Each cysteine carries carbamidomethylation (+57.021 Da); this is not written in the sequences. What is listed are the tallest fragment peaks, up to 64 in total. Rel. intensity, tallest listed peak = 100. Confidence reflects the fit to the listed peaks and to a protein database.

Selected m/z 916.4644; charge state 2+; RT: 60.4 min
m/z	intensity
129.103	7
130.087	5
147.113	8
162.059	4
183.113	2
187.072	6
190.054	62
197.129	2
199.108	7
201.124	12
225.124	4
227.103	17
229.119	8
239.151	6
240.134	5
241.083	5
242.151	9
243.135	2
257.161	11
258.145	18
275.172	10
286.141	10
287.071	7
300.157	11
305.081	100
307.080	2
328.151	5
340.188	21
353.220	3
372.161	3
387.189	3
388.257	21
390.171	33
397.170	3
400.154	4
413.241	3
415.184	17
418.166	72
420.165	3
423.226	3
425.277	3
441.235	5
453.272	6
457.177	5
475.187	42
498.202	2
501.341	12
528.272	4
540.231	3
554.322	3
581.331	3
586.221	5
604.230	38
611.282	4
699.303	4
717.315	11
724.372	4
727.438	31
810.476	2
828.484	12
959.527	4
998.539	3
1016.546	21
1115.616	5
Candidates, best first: {"[Acetyl]-M[Oxidation]DLGELVGMTPEIIQK": "99%"}
Formula: C79H134N18O27S2 | Bonds covered: 14 of 15 | Protein match: Pre-mRNA-processing factor 19 (PRPF19, Q9UMS4) | Residues: 160-175 | Taxon: Homo sapiens
Peak annotations: 147.113 (y1); 275.172 (y2); 388.257 (y3); 501.341 (y4); 727.438 (y6); 828.484 (y7); 959.527 (y8); 1016.546 (y9); 1115.616 (y10); 190.054 (b1); 305.081 (b2); 418.166 (b3); 475.187 (b4); 604.230 (b5); 717.315 (b6); 129.103 (y1-H2O); 130.087 (y1-NH3); 257.161 (y2-H2O); 258.145 (y2-NH3); 810.476 (y7-H2O); 998.539 (y9-H2O); 241.083 (b2-CH4SO); 287.071 (b2-H2O); 400.154 (b3-H2O); 457.177 (b4-H2O); 540.231 (b5-CH4SO); 586.221 (b5-H2O); 699.303 (b6-H2O); 162.059 (a1); 390.171 (a3); 187.072 (int(GE)); 199.108 (int(TP)); 201.124 (int(DL-CO)); 225.124 (int(EL-H2O)); 227.103 (int(PE)); 229.119 (int(DL)); 242.151 (int(IQ)); 243.135 (int(EL)); 286.141 (int(DLG)); 300.157 (int(LGE)); 328.151 (int(TPE)); 340.188 (int(PEI)); 413.241 (int(LGEL)); 415.184 (int(DLGE)); 441.235 (int(TPEI)); 453.272 (int(PEII)); 581.331 (int(PEIIQ))

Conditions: Sample source (organism): Homo sapiens. Ions fragmented via HCD.